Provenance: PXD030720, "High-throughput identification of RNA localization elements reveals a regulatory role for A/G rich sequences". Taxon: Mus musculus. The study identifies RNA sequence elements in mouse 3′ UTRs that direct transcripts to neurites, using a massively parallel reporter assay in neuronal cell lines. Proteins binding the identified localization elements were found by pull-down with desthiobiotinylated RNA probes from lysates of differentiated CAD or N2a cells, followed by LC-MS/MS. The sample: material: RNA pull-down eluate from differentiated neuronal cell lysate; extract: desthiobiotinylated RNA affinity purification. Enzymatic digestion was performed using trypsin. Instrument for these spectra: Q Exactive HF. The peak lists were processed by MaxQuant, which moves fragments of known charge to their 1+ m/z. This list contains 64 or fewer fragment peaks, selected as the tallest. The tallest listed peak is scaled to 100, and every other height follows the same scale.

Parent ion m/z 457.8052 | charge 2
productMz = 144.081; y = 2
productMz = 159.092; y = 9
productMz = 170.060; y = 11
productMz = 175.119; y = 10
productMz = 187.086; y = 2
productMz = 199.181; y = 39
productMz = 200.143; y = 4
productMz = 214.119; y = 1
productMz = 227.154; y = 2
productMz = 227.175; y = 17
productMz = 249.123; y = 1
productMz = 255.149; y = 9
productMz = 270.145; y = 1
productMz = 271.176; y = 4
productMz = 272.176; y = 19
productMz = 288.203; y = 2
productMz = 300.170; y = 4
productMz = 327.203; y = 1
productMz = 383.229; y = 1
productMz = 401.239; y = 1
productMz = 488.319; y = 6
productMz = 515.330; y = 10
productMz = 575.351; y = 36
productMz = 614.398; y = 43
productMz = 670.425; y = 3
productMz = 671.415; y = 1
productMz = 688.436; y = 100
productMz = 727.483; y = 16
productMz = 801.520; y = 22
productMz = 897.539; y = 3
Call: ILLSSLLR
Confidence: 85%
Formula: C42H79N11O11; Theoretical neutral mass: 913.5961 Da; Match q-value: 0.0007
Marked peaks: 175.12 -> y(1); 199.18 -> a(2); 227.18 -> b(2); 271.18 -> y(2)-17; 288.20 -> y(2); 401.24 -> internal LLSS; 488.32 -> y(4); 575.35 -> y(5); 670.43 -> y(6)-18; 671.42 -> y(6)-17; 688.44 -> y(6); 801.52 -> y(7)